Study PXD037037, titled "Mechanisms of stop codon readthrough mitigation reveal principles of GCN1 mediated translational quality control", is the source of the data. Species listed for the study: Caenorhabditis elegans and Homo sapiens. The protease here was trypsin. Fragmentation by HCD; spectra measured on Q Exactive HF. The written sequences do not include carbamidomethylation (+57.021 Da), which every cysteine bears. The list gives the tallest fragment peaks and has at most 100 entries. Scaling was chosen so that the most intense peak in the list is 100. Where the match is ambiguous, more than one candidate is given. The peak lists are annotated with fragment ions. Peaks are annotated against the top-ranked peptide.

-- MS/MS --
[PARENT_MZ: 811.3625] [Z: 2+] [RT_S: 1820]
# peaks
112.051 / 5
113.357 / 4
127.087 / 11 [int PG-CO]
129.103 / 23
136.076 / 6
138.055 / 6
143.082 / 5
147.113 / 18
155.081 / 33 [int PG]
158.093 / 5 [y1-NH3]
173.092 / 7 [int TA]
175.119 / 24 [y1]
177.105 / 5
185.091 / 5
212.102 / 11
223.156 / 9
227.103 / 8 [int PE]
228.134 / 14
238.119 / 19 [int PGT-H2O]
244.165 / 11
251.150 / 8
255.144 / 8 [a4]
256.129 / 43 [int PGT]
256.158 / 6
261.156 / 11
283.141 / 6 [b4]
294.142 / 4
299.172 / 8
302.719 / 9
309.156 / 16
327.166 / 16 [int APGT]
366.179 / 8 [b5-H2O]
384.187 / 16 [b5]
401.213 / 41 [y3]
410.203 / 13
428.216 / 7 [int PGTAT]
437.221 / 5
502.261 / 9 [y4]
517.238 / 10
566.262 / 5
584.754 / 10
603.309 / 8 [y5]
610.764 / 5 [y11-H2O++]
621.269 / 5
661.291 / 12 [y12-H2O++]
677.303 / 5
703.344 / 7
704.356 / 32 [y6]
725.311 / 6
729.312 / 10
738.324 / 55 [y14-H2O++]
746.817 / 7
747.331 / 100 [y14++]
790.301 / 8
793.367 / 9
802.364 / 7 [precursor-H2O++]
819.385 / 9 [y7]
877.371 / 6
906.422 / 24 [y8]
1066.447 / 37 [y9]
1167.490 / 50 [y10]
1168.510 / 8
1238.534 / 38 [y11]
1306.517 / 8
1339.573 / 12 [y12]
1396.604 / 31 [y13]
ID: GAPGTATCSDTTTPER, probability 0.99
Modified residues: only the fixed ones
Elemental formula: C63H104N20O28S
Error: +3.4 ppm
Explained intensity: 69%
Bond coverage: 13 of 15
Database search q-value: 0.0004
Precursor neutral mass: 1620.710 Da
Cleavage: one end was not made by the enzyme
Residues the ladder does not order: G1-A2, P14-E15